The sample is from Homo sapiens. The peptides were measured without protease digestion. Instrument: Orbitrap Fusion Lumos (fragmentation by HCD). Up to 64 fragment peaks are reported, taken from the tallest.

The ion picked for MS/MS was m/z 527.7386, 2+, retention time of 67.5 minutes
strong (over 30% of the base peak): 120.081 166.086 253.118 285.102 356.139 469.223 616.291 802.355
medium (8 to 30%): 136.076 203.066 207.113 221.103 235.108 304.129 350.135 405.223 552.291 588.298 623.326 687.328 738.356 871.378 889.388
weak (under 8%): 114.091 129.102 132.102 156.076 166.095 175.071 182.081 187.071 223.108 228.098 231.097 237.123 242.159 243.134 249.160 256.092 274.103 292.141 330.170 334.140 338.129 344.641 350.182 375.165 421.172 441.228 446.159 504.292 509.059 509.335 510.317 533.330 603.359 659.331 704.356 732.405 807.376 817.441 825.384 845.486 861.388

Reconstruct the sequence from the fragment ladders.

Precursor (2+) at m/z 527.7386: neutral mass 1053.463 Da.

b ladder (N-terminus first), start = proton (1.007):
b2 285.102: +284.095 = a gap (could be H + M(+15.99), in either order)
b3 356.139: +71.037 = A
b4 469.223: +113.084 = L/I
b5 616.291: +147.068 = F
b6 687.328: +71.037 = A
b7 802.355: +115.027 = D
b8 889.388: +87.033 = S
Last b ion to whole peptide (MH+, less water): 147.07 = F

Together the steps give <284.095>ALFADSF, with each open stretch written as its mass. Any L could be I.

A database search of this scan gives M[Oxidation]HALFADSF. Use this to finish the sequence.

284.095 Da is M[Oxidation]H, whose residues add up to 284.094.
The whole peptide comes to 1053.459 Da, against 1053.463 measured.

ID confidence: confident
Peaks accounted for: {"y1 +F": 166.086, "y2 +S": 253.118, "b2 +M[Oxidation]H": 285.102, "b3 +A": 356.139, "b4 +L": 469.223, "b5 +F": 616.291, "b6 +A": 687.328, "b7 +D": 802.355, "b8 +S": 889.388, "y2-H2O": 235.108, "y3-H2O": 350.135, "y4-H2O": 421.172, "b2-CH4SO": 221.103, "b3-CH4SO": 292.141, "b3-H2O": 338.129, "b4-CH4SO": 405.223, "b5-CH4SO": 552.291, "b6-CH4SO": 623.326, "b7-CH4SO": 738.356, "b8-CH4SO": 825.384, "b8-H2O": 871.378, "a4": 441.228, "a5": 588.298, "a6": 659.331, "a8": 861.388, "int DS-CO": 175.071, "int AD": 187.071, "int DS": 203.066, "int ADS-H2O": 256.092, "int ADS": 274.103, "int FAD": 334.140, "imm. F": 120.081}